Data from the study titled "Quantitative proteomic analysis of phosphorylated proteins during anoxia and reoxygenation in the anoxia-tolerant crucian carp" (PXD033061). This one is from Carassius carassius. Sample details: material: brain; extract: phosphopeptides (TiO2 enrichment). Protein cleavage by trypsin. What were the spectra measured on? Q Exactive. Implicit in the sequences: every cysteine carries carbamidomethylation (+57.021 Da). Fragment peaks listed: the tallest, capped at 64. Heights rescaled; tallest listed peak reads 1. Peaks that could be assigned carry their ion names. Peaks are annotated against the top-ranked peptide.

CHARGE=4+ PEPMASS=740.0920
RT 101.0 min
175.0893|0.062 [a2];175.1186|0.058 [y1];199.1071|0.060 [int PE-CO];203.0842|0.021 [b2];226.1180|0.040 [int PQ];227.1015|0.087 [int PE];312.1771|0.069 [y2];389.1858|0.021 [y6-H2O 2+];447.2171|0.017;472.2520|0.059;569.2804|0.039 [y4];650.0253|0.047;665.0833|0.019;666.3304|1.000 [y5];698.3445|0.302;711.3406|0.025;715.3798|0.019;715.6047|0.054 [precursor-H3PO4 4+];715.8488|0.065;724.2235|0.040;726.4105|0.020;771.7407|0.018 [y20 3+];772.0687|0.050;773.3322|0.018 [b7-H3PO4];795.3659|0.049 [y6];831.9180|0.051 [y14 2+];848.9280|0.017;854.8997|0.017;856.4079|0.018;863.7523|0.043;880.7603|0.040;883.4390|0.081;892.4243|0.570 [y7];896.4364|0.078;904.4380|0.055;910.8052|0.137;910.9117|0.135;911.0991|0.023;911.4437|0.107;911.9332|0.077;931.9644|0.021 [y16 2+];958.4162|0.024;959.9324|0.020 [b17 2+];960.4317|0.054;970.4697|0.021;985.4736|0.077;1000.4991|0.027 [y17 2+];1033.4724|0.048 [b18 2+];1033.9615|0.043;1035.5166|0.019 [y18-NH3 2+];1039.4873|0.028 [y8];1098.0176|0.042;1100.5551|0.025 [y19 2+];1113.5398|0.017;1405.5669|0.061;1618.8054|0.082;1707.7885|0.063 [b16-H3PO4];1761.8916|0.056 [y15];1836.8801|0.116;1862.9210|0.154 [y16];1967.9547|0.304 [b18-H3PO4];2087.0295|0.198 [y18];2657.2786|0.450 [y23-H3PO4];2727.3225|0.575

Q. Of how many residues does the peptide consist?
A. 25 residues long.

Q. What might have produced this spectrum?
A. MAS[+79.9663]CDLLSHTVGRPEALFPEPQEHR 98%

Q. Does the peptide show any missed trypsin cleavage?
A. No, none.

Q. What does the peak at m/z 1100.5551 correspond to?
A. The ion y19 2+ accounts for m/z 1100.5551: the last 19 residues (LSHTVGRPEALFPEPQEHR), charge 2+.

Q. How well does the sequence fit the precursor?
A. The m/z should be 740.0913 in theory, so the error is +0.9 ppm.

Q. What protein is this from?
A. calcium/calmodulin-dependent protein kinase (LOC113038812, A0A6P6IYA8, Carassius auratus), residues 101 to 125; it is shared, with other genes numbering 1.